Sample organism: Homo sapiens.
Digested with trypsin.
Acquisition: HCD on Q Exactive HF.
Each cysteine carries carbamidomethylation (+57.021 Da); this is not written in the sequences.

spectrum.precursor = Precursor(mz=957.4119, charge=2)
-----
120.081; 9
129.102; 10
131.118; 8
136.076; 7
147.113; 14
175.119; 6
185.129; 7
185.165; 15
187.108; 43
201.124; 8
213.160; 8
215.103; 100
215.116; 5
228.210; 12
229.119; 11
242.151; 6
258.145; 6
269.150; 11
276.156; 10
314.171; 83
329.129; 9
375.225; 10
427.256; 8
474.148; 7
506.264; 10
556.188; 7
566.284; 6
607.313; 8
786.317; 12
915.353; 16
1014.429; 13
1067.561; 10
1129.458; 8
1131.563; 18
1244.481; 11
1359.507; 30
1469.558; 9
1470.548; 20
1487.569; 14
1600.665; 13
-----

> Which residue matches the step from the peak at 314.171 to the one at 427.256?
Delta = 113.085; match: leucine or isoleucine (L/I) (residue mass 113.084).

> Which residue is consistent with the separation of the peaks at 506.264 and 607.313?
The step is 101.049; threonine (T) has residue mass 101.048 and matches it.

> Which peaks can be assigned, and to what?
m/z 147.113: y1
m/z 276.156: y2
m/z 375.225: y3
m/z 506.264: y4
m/z 607.313: y5
m/z 1487.569: y12
m/z 1600.665: y13
m/z 215.103: b2
m/z 314.171: b3
m/z 427.256: b4
m/z 129.102: y1-H2O
m/z 258.145: y2-H2O
m/z 1469.558: y12-H2O
m/z 1470.548: y12-NH3
m/z 187.108: a2
m/z 185.165: internal VL-CO
m/z 201.124: internal VE-CO
m/z 213.160: internal VL
m/z 229.119: internal VE

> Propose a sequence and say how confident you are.
#1 DVVLM(ox)DDDVECTMVEK (confident, 98%)

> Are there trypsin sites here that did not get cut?
None were missed.